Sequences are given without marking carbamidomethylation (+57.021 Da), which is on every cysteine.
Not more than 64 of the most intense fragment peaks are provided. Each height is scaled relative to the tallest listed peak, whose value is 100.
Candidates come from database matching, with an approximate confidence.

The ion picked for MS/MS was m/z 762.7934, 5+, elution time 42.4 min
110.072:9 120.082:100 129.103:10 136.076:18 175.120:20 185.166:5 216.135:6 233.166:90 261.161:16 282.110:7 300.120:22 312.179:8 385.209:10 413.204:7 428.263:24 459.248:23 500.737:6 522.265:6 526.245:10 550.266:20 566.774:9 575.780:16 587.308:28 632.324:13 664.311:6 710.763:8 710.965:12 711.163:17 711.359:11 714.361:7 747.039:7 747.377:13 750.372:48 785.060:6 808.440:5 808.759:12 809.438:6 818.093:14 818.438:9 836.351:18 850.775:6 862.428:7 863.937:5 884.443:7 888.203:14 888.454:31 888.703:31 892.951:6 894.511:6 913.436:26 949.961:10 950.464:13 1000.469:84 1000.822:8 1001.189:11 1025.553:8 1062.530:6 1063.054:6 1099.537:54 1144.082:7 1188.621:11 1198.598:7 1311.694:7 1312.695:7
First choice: FLPSDLHNGDSKVIYMARNPKDLVVSYYQFHR (0.90)
Modified residues: none
Elemental formula: C174H261N47O48S
Calculated monoisotopic mass: 3808.9148 Da
Precursor error: +4.2 ppm
Matched intensity: 64%
Bonds covered: 12 of 31
Species: Homo sapiens
Stretches of unproven order: F1-L2, P3-I14, Y15-D22
Ions assigned: 120.082 (immonium F), 233.166 (a2), 1000.469 (y7), 1099.537 (y8), 750.372 (y5), 587.308 (y4), 913.436 (y6), 459.248 (y3), 300.120 (PSD internal), 550.266 (PSDLH internal), 175.120 (y1), 136.076 (immonium Y), 711.163 (y30^5+ 2nd isotope), 261.161 (b2), 710.965 (y30^5+ isotope), 711.359 (y30^5+ 3rd isotope), 110.072 (immonium H), 312.179 (y2), 710.763 (y30^5+), 413.204 (LPSD internal), 1198.598 (y9), 282.110 (PSD-H2O internal), 1144.082 (y18^2+), 1312.695 (y10 isotope), 1311.694 (y10), 664.311 (PSDLHN internal), 500.737 (y7^2+), 216.135 (SK internal)

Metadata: Organism(s): Homo sapiens. The digestion used trypsin. Ion dissociation was performed by HCD.